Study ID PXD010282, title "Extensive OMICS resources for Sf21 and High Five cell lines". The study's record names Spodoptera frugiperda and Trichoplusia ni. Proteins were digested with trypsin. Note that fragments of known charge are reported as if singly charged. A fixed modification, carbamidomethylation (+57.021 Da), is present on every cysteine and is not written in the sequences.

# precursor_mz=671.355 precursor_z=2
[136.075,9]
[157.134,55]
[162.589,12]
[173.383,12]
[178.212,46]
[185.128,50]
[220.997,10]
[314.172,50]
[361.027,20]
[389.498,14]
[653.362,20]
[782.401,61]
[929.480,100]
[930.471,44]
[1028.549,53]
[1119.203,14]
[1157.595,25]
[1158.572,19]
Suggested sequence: ALEVFETYLTR
Est. probability: 0.99
Formula: C62H96N14O19 | Monoisotopic mass: 1340.6976 Da | Observed mass: 1340.695 Da | Termini: one end was not made by the enzyme | Residues the ladder does not order: A1-L2, T7-R11
Peak labels: 929.480 [y7], 782.401 [y6], 157.134 [a2], 1028.549 [y8], 185.128 [b2], 314.172 [b3], 1157.595 [y9], 653.362 [y5], 136.075 [immonium Y]